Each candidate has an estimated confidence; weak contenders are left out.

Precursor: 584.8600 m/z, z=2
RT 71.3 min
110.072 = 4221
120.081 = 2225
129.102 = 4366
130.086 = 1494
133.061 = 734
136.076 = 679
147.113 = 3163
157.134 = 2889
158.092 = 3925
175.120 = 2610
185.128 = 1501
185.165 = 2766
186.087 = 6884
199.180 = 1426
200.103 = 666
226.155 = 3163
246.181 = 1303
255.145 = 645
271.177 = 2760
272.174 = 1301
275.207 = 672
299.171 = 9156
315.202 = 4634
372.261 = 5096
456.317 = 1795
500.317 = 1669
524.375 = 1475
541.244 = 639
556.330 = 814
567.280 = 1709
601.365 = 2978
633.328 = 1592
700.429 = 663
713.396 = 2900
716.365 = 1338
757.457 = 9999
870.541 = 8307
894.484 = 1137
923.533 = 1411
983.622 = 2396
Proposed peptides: {"NALLGVTGAPKK": "90%"}
Mods: none
Elemental formula: C52H93N15O15
Calculated monoisotopic mass: 1167.6976 Da
Mass error: +6.7 ppm
Matched intensity: 65%
Backbone bonds with an ion: 9 of 11
Measured neutral mass: 1167.705 Da
Order taken from the database: N1-A2, G8-A9
Labelled peaks: 147.113 -> y1 | 275.207 -> y2 | 372.261 -> y3 | 500.317 -> y5 | 601.365 -> y6 | 700.429 -> y7 | 757.457 -> y8 | 870.541 -> y9 | 983.622 -> y10 | 186.087 -> b2 | 299.171 -> b3 | 129.102 -> y1-H2O | 130.086 -> y1-NH3 | 158.092 -> a2 | 271.177 -> a3 | 157.134 -> internal AL-CO | 185.128 -> internal AL | 226.155 -> internal PK

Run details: The biological source of the sample is Homo sapiens. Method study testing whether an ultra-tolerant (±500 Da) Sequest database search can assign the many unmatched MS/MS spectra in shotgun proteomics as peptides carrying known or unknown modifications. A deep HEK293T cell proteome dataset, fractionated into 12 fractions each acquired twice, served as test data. Recorded for this sample: strain: HEK293T; material: cells; method: Q Exactive, data-dependent MS/MS. The peptides result from digestion with trypsin. Fragmentation was carried out by HCD.